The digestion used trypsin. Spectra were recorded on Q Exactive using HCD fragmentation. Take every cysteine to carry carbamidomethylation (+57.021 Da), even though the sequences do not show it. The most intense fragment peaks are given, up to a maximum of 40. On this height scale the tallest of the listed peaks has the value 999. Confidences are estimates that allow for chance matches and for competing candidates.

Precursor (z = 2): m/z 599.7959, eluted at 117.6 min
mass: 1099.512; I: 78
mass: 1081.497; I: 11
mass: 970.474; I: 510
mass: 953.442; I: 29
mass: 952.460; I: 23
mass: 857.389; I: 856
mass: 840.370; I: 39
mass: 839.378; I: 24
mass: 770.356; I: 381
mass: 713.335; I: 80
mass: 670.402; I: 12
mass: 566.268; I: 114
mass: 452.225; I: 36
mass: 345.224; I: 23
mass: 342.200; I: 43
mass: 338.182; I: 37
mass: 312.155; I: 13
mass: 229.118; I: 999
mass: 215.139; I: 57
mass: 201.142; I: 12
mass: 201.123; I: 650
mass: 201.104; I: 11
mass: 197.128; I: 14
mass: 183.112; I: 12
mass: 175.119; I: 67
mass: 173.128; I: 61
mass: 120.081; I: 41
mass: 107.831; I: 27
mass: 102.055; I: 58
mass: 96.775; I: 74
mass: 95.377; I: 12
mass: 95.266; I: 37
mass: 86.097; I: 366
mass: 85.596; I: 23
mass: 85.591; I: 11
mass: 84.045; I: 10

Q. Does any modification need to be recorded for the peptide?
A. None.

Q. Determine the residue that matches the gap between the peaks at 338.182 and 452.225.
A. The interval measures 114.043 and matches asparagine (N), residue mass 114.043.

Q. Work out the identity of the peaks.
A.
| m/z | ion |
|---|---|
| 175.12 | y(1) +R |
| 338.18 | y(2) +Y |
| 452.23 | y(3) +N |
| 566.27 | y(4) +N |
| 713.34 | y(5) +F |
| 770.36 | y(6) +G |
| 857.39 | y(7) +S |
| 970.47 | y(8) +I |
| 1099.51 | y(9) +E |
| 229.12 | b(2) +VE |
| 342.20 | b(3) +I |
| 839.38 | y(7)-H2O |
| 840.37 | y(7)-NH3 |
| 952.46 | y(8)-H2O |
| 953.44 | y(8)-NH3 |
| 1081.50 | y(9)-H2O |
| 201.12 | a(2) |
| 84.05 | immonium E-H2O |
| 86.10 | immonium L/I |
| 102.06 | immonium E |
| 120.08 | immonium F |

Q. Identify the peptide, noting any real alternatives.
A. VEISGFNNYR (0.99)